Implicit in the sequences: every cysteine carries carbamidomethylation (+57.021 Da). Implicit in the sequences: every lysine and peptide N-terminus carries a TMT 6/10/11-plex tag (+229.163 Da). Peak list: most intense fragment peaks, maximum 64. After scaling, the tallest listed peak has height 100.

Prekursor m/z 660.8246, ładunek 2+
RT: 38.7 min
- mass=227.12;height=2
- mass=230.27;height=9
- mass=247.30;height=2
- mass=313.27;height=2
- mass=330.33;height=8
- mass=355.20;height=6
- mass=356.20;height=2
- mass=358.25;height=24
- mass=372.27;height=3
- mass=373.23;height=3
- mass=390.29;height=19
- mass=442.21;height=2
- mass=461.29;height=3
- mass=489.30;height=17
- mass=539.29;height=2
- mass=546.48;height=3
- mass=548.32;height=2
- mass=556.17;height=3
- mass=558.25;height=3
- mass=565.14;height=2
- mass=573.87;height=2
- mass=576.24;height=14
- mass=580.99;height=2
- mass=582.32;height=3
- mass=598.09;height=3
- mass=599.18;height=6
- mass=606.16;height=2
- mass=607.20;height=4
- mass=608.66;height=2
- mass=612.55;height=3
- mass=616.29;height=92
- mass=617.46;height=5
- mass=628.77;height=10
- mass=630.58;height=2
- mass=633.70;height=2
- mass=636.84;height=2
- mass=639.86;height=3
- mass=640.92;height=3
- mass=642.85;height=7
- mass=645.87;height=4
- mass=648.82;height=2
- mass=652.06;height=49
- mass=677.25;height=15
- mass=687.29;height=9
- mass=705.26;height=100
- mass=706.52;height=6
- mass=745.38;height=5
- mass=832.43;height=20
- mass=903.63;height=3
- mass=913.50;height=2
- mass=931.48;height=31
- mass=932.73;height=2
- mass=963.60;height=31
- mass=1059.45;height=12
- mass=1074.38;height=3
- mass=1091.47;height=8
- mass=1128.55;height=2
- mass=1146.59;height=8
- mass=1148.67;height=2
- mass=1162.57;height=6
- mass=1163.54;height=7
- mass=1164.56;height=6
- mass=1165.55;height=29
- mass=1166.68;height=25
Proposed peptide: QMSEPEQSR, 99%
PTMs: only the fixed ones; Molecular formula: C50[13C]4H90N15[15N]O20S; Theoretical neutral mass: 1319.6343 Da; Precursor error: +0.3 ppm; Matched intensity: 68%; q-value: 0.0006; Protein match: Mitotic checkpoint protein BUB3.1 (PAPYR_1510, A0ABQ8UUT2); Residues: 162-170; Species: Paratrimastix pyriformis; Observed mass: 1319.635 Da; Order not fixed by the main ion series: P5-E6
Ion assignments:
  330.33 a1
  358.25 b1
  372.27 y3-H2O
  390.29 y3
  461.29 a2
  489.30 b2
  548.32 a3
  558.25 b3-H2O
  576.24 b3
  616.29 y5
  617.46 y5 isotope
  652.06 prec-H2O(2+)
  687.29 b4-H2O
  705.26 b4
  745.38 y6
  832.43 y7
  913.50 b6-H2O
  931.48 b6
  963.60 y8
  1059.45 b7
  1128.55 b8-H2O
  1146.59 b8

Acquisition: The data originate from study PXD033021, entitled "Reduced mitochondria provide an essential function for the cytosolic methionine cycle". Sample source (organism): Paratrimastix pyriformis. Recorded for this sample: material: cells; tmt channels: differential centrifugation subcellular fractions (LOPIT). Digestion protease: trypsin. Instrument = Orbitrap Fusion; fragmentation = CID. Expect fragment mass errors of up to 0.5 m/z.